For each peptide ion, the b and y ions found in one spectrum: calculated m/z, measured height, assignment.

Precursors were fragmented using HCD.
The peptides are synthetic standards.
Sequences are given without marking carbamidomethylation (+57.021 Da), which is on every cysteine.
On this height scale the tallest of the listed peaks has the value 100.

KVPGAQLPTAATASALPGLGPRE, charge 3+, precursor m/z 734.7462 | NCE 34
148.060	3	y1
228.171	11	b2
363.201	22	y7²⁺
401.214	3	y3
419.743	2	y8²⁺
446.766	1	b9²⁺
453.282	1	b5
458.236	11	y4
482.285	6	b10²⁺
517.803	7	b11²⁺
568.327	8	b12²⁺
571.320	4	y5
581.341	4	b6
603.846	2	b13²⁺
628.341	10	y6
647.362	4	b14²⁺
682.880	2	b15²⁺
694.425	9	b7
725.394	100	y7
838.478	15	y8
892.525	3	b9
909.515	9	y9
963.562	4	b10
996.547	15	y10
1034.599	5	b11
1037.568	1	y22²⁺
1067.584	5	y11
1168.632	2	y12

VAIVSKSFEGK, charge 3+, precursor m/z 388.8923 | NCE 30
147.113	14	y1
171.113	35	b2
204.134	35	y2
284.197	7	b3
333.177	11	y3
348.190	9	y6²⁺
391.706	25	y7²⁺
441.240	42	y8²⁺
480.245	15	y4
497.782	14	y9²⁺
533.301	13	y10²⁺
567.277	54	y5
695.372	20	y6
782.404	100	y7
881.473	54	y8

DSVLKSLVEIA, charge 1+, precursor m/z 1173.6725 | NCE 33
203.066	6	b2
302.135	100	b3
415.219	69	b4
543.314	22	b5
630.346	69	b6
743.430	38	b7
759.461	14	y7
842.498	29	b8
971.541	27	b9
1084.625	16	b10

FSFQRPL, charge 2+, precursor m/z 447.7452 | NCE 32
132.102	4	y1
229.155	13	y2
235.108	16	b2
330.695	5	y5²⁺
385.256	18	y3
513.314	50	y4
660.383	86	y5
666.336	3	b5
747.415	100	y6

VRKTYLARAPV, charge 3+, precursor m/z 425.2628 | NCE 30
118.086	6	y1
215.139	11	y2
243.163	6	b4²⁺
286.176	3	y3
324.695	8	b5²⁺
381.237	4	b6²⁺
384.272	10	b3
442.277	10	y4
485.319	5	b4
494.806	18	b8²⁺
513.314	100	y5
530.325	23	b9²⁺
587.856	5	y10²⁺
626.398	54	y6
648.383	14	b5
789.462	8	y7

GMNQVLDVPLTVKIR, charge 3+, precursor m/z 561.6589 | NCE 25
189.069	10	b2
303.112	5	b3
413.779	28	y7²⁺
416.298	2	y3
431.171	7	b4
463.313	17	y8²⁺
515.366	2	y4
520.827	20	y9²⁺
530.239	8	b5
577.369	100	y10²⁺
616.414	3	y5
626.903	59	y11²⁺
643.323	1	b6
690.932	18	y12²⁺
729.498	3	y6
747.954	33	y13²⁺
826.551	22	y7
925.619	2	y8
1040.646	4	y9
1153.730	4	y10

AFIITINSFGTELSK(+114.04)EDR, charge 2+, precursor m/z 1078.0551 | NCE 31
175.119	15	y1
219.113	71	b2
290.146	12	y2
332.197	100	b3
419.188	11	y3
445.281	20	b4
546.329	27	b5
659.413	3	b6
661.326	10	y4
748.358	29	y5
748.852	6	y12²⁺
773.456	2	b7
805.394	3	y13²⁺
855.918	7	y14²⁺
860.488	5	b8
861.442	25	y6
912.460	5	y15²⁺
990.485	18	y7
1091.533	20	y8
1148.554	79	y9
1295.623	40	y10
1382.655	44	y11
1496.698	80	y12
1609.782	26	y13
1710.829	31	y14
1823.913	7	y15

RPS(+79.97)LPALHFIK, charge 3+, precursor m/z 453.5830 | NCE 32
147.113	45	y1
254.161	100	b2
260.197	17	y2
272.666	38	y4²⁺
316.152	5	b5²⁺
329.208	11	y5²⁺
407.265	47	y3
413.253	52	y7²⁺
421.160	2	b3
469.795	1	y8²⁺
476.742	40	b8²⁺
534.244	41	b4
544.324	72	y4
550.276	9	b9²⁺
606.818	2	b10²⁺
657.408	44	y5
702.333	39	b6
728.445	49	y6
815.418	41	b7
825.498	27	y7
952.476	2	b8

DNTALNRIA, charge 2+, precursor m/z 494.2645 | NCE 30
203.139	7	y2
230.077	51	b2
331.125	20	b3
359.240	6	y3
393.199	3	b7²⁺
402.162	5	b4
473.283	58	y4
586.367	100	y5
657.404	79	y6
758.452	45	y7
785.390	8	b7

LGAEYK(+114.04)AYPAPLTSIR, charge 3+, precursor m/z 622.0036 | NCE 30
171.113	12	b2
175.119	7	y1
242.150	5	b3
288.203	1	y2
343.713	42	y6²⁺
371.193	6	b4
375.235	3	y3
379.232	2	y7²⁺
427.758	10	y8²⁺
476.283	20	y4
509.290	4	y9²⁺
534.256	5	b5
554.277	2	b9²⁺
589.367	13	y5
686.420	100	y6
745.388	2	b13²⁺
757.457	14	y7
776.394	6	b6
847.431	16	b7
854.509	69	y8
875.960	5	y15²⁺
1010.494	13	b8
1017.573	5	y9
1088.610	3	y10
1178.584	4	b10

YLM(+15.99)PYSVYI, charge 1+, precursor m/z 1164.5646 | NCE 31
277.155	34	b2
295.165	25	y2
424.190	100	b3
521.243	10	b4
644.329	3	y5
684.306	11	b5
741.382	41	y6
771.338	10	b6
870.407	8	b7
888.417	3	y7

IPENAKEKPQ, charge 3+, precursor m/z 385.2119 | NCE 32
147.076	16	y1
244.129	100	y2
315.184	5	y5²⁺
372.224	24	y3
407.725	19	y7²⁺
472.246	17	y8²⁺
501.267	23	y4
520.772	52	y9²⁺
629.362	17	y5
814.442	24	y7
943.484	16	y8